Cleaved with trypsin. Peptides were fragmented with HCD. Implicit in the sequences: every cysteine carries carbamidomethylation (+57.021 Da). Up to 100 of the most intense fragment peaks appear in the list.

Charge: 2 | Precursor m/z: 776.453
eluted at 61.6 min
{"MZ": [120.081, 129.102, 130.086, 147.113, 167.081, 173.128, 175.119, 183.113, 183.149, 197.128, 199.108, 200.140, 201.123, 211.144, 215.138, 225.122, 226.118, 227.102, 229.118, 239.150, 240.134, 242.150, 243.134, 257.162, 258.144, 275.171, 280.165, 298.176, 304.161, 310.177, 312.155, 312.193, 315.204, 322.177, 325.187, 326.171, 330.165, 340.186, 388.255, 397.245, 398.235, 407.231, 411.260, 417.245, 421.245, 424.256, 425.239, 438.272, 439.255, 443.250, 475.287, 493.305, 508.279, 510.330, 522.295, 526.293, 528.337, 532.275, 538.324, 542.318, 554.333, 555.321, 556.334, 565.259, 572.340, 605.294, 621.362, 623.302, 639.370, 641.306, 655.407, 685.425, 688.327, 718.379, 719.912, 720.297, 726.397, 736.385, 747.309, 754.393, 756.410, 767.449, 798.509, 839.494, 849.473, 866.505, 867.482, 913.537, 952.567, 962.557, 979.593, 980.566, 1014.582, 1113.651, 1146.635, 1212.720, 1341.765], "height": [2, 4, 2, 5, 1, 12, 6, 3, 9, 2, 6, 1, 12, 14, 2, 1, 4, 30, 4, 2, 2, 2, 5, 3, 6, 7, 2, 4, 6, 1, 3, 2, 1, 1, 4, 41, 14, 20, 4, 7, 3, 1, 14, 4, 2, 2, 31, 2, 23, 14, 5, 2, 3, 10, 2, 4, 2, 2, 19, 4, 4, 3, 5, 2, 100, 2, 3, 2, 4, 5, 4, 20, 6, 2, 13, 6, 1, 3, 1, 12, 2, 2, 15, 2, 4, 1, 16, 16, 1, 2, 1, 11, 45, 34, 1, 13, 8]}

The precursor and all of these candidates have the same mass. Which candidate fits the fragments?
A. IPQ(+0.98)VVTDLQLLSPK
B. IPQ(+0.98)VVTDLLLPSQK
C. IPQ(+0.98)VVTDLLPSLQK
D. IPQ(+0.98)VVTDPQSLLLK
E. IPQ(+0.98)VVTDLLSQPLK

C: IPQ(+0.98)VVTDLLPSLQK. Count of matched b and y ions: 16 for A, 19 for B, 21 for C, 14 for D and 18 for E.

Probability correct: 0.99
Ions assigned:
147.11,y(1)
275.17,y(2)
388.26,y(3)
475.29,y(4)
572.34,y(5)
685.43,y(6)
798.51,y(7)
913.54,y(8)
1014.58,y(9)
1113.65,y(10)
1212.72,y(11)
1341.77,y(12)
719.91,y(13)^2
211.14,b(2)
340.19,b(3)
439.26,b(4)
538.32,b(5)
639.37,b(6)
754.39,b(7)
867.48,b(8)
980.57,b(9)
129.10,y(1)-H2O
130.09,y(1)-NH3
257.16,y(2)-H2O
258.14,y(2)-NH3
554.33,y(5)-H2O
322.18,b(3)-H2O
421.25,b(4)-H2O
621.36,b(6)-H2O
736.39,b(7)-H2O
849.47,b(8)-H2O
962.56,b(9)-H2O
1146.64,b(11)-H2O
183.15,a(2)
312.19,a(3)
411.26,a(4)
510.33,a(5)
952.57,a(9)
767.45,prec-H2O^2
173.13,VT-CO internal
183.11,VT-H2O internal
199.11,PQ(+0.98)-CO internal
201.12,VT internal
227.10,PQ(+0.98) internal
229.12,Q(+0.98)V internal
242.15,LQ internal
280.17,LPS-H2O internal
298.18,LPS internal
312.16,TDL-H2O internal
326.17,PQ(+0.98)V internal
330.17,TDL internal
425.24,PQ(+0.98)VV internal
443.25,TDLL internal